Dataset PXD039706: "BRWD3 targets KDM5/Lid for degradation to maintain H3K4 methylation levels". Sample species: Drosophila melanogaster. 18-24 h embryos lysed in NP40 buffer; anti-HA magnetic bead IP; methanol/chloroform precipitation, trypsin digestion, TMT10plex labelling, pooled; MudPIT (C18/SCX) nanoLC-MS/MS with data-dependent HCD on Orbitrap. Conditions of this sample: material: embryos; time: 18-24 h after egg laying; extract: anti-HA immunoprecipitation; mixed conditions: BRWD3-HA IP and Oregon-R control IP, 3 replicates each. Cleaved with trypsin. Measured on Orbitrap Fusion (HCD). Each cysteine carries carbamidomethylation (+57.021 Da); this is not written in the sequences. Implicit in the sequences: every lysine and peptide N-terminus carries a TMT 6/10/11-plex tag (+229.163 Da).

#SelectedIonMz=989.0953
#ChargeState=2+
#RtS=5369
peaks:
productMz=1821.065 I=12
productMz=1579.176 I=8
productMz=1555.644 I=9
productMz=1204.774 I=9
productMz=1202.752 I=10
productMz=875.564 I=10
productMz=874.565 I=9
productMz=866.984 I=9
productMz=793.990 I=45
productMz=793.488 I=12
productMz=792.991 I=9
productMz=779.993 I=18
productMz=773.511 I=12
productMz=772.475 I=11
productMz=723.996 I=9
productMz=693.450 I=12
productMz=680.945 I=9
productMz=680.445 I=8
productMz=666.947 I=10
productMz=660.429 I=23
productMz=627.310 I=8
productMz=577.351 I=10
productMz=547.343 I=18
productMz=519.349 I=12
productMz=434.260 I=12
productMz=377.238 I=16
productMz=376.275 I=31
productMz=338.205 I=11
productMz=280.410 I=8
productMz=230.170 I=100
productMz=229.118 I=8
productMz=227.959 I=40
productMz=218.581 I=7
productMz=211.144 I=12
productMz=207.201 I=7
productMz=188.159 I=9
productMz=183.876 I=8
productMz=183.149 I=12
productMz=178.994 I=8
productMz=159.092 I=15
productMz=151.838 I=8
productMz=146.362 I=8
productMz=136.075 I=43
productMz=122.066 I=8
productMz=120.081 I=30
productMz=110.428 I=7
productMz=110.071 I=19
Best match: FGLLLTQKPEPIY
Confidence: secure
Also possible: n/a
Modified residues: only the fixed ones
Elemental formula: C90[13C]8H155N17[15N]2O23
Mass error: +0.4 ppm
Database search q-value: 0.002
Observed mass: 1976.176 Da
Residues whose order the peaks leave open: Q7-K8, P9-E10, P11-Y13
What each peak is: F immonium = 120.081, Y immonium = 136.075, intact tag = 230.170, b1 = 377.238, b2 = 434.260, a3 = 519.349, b3 = 547.343, b4 = 660.429, b8²⁺ = 680.445, b8²⁺ isotope = 680.945, y11²⁺ = 772.475, b5 = 773.511, b10²⁺ = 793.488, b6 = 874.565, b6 isotope = 875.564